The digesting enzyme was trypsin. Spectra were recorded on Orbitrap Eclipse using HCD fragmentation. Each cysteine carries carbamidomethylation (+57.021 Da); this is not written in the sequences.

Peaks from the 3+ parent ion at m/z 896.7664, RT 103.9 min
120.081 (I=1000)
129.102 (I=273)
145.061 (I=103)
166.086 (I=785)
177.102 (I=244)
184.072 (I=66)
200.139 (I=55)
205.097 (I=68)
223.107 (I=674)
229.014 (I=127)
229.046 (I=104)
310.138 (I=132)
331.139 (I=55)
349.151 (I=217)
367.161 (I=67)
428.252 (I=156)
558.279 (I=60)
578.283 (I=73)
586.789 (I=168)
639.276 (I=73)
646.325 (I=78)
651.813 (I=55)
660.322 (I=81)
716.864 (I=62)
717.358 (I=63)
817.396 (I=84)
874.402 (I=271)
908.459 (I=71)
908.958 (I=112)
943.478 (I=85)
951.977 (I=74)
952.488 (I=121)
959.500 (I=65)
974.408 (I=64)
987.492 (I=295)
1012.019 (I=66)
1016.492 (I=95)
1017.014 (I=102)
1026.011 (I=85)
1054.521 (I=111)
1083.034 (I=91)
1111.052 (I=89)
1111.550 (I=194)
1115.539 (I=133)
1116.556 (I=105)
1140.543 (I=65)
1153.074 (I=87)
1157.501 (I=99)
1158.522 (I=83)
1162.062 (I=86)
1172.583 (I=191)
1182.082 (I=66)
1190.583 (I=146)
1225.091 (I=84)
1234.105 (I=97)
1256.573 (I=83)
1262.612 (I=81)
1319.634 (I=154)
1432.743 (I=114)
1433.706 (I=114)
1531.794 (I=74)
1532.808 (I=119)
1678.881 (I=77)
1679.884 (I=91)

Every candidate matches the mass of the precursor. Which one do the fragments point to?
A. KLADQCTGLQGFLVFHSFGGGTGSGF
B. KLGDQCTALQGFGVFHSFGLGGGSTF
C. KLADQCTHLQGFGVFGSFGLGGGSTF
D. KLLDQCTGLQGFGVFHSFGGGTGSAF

A fits best. Tally of matched b and y ions: 24 for A, 12 for B, 5 for C and 1 for D.

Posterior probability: 0.99
Fragment ions:
y1	166.086
y2	223.107
y3	310.138
y4	367.161
y8	639.276
y12	1157.501
y13	1256.573
b4	428.252
b7	817.396
b8	874.402
b9	987.492
b10	1115.539
b10^2	558.279
b11	1172.583
b11^2	586.789
b12	1319.634
b12^2	660.322
b13	1432.743
b13^2	716.864
b14	1531.794
b15	1678.881
b16^2	908.459
b17^2	951.977
b21^2	1111.052
y2-H2O	205.097
y4-H2O	349.151
b11-NH3^2	578.283
b12-NH3^2	651.813
b17-NH3^2	943.478
b18-H2O^2	1016.492
b18-NH3^2	1017.014
b22-NH3^2	1153.074
b24-NH3^2	1225.091
a9	959.500
int(GS)	145.061
imm(F)	120.081
b16^2+i	908.958
b21^2+i	1111.550
b14+i	1532.808
b15+i	1679.884